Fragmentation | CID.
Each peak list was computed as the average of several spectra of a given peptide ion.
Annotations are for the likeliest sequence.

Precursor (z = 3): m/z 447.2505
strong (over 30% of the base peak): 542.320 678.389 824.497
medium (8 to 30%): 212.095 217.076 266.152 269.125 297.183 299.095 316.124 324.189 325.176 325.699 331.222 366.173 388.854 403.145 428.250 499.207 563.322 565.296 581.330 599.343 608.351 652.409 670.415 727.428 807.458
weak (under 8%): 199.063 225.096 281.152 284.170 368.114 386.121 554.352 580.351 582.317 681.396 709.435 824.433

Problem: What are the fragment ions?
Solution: y_5 (542.320); y_8 (824.497); y_7 (727.428); y_6 (670.415); internal PN (212.095); y_3 (331.222); internal ES (217.076); b_2 (316.124); internal PNL (325.176); b_3 (403.145); y_8-NH3 (807.458); y_4-NH3 (428.250)

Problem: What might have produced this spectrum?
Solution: WESLPGKPNLAK
ID confidence: 99%
Next best: -